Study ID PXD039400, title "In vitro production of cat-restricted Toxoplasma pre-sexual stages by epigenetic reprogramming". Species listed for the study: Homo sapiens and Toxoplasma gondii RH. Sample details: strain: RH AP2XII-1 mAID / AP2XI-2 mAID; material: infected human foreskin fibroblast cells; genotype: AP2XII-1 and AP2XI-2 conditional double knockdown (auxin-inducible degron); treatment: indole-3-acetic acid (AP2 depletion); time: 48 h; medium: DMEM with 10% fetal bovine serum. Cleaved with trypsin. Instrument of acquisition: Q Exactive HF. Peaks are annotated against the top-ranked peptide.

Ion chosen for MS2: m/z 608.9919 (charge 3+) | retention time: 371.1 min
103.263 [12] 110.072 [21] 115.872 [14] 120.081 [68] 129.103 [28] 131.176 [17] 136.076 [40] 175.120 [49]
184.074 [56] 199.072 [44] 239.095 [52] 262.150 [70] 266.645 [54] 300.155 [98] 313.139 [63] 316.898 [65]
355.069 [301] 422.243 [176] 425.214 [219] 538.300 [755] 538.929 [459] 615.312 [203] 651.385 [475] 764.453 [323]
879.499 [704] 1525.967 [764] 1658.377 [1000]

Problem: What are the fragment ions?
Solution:
175.120: y1 +R
262.150: y2 +S
425.214: y3 +Y
538.300: y4 +L
651.385: y5 +I
764.453: y6 +L
879.499: y7 +D
300.155: b3 +DAL
615.312: internal PAAFLD
120.081: imm. F
136.076: imm. Y

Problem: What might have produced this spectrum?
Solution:
* DALM[+15.9949]PAAFLDLILYSR (high, 99%)

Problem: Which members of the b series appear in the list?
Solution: b3.

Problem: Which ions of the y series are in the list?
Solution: y1, y2, y3, y4, y5, y6 and y7.

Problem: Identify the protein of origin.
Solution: DUF3228 domain-containing protein (TGVEG_203450, V4ZLH4, Toxoplasma gondii), residues 364 to 379; it is shared, with other genes numbering 1.

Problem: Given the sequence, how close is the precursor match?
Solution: Theoretical m/z = 608.9903, thus error = +2.6 ppm.